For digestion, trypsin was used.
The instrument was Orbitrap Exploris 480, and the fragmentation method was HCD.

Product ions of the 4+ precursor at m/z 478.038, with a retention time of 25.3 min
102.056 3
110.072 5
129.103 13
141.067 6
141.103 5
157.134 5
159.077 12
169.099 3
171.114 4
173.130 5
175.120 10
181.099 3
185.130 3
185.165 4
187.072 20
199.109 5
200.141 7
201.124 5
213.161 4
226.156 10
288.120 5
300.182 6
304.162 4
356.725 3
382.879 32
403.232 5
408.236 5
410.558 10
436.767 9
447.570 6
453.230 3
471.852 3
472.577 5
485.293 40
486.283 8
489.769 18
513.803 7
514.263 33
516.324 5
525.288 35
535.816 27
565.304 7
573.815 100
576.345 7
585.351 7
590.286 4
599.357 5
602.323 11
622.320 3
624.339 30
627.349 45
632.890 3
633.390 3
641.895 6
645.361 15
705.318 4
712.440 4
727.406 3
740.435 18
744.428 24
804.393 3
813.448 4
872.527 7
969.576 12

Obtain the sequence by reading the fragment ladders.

Neutral mass 1908.123 Da (precursor m/z 478.038, 4+).

y ions, from the C-terminus, starting at water plus a proton (19.018):
y1 175.120: +156.102 = R
y2 304.162: +129.042 = E
y3 403.232: +99.070 = V
y4 516.324: +113.092 = L/I
y5 645.361: +129.037 = E
y6 744.428: +99.067 = V
y7 872.527: +128.099 = K
y8 969.576: +97.049 = P
Delta mass, final y ion to intact peptide (MH+): 939.55 = unidentified residues

b series, N-terminal residue first, counted from a proton (1.007):
b? 514.263: +513.256 = unidentified residues
b? 627.349: +113.086 = L/I
b? 740.435: +113.086 = L/I

Joining the ladders at b 740.435 and y 969.576: 200.13 = possibly L/I + S, or T + V

From these steps alone: (513.256 Da)LL(200.13 Da)PKVELVER. L is written for L/I.

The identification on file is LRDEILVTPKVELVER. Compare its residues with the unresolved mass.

The gap of 513.256 is LRDE, calculated 513.255.
The gap of 200.13 is VT, calculated 200.116.
Peptide mass: 1908.104 Da (calculated).

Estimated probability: 99%
Peaks accounted for: 175.120 = y1 | 304.162 = y2 | 403.232 = y3 | 516.324 = y4 | 645.361 = y5 | 744.428 = y6 | 872.527 = y7 | 436.767 = y7²⁺ | 969.576 = y8 | 485.293 = y8²⁺ | 535.816 = y9²⁺ | 585.351 = y10²⁺ | 641.895 = y11²⁺ | 599.357 = y15³⁺ | 514.263 = b4 | 627.349 = b5 | 740.435 = b6 | 632.890 = b11²⁺ | 727.406 = y6-NH3 | 576.345 = y10-H2O²⁺ | 712.440 = a6 | 102.056 = imm E | 633.390 = b11²⁺ isotope
Likely interfering peptide: NIAIIAHVDHGKTTLVDHMFR, charge 5, m/z 478.46; its peaks: 453.230 = y3 | 590.286 = y4 | 705.318 = y5 | 804.393 = y6